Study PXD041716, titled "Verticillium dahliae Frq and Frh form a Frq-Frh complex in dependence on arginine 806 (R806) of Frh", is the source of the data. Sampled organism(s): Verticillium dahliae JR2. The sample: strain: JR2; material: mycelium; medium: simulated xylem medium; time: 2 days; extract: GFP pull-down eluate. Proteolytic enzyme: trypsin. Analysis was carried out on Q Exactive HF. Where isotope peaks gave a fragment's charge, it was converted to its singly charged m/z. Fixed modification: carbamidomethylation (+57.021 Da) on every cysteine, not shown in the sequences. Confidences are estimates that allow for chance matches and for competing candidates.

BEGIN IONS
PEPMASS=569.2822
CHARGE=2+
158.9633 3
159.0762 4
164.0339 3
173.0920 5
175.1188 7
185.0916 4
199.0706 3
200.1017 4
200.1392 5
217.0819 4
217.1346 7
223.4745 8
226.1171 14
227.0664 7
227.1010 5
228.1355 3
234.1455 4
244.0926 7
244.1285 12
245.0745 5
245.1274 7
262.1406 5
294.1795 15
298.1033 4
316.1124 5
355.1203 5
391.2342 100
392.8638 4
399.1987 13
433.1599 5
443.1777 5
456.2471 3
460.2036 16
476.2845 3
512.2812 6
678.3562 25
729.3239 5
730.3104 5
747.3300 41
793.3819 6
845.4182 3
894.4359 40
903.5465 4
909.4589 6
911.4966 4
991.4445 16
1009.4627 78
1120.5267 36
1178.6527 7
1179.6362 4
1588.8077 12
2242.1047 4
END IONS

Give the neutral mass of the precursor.
The expression (m/z − 1.00728) × 2 evaluates to 1136.550 Da.

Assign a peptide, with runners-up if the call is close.
- KDTDTWPFK (0.99)

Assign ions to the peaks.
391.2342 is y3+, 1009.4627 is y8+, 747.3300 is b6+, 894.4359 is y7+, 678.3562 is y5+, 460.2036 is b4+, 991.4445 is b8+, 294.1795 is y2+, 226.1171 is b2-H2O+, 244.1285 is b2+, 217.1346 is PF-CO internal, 245.1274 is PF internal, 793.3819 is y6+, 729.3239 is b6-H2O+, 730.3104 is b6-NH3+, 227.1010 is b2-NH3+, 443.1777 is b4-NH3+, 217.0819 is DT internal, 199.0706 is DT-H2O internal

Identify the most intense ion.
Peak m/z 391.2342 -> y3+: the last 3 residues (PFK), charge 1+.

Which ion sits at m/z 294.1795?
Ion: y2+. m/z: 294.1795. Corresponds to the last 2 residues (FK), charge 1+.

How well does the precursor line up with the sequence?
Calculation gives m/z 569.2824, hence an error of -0.3 ppm.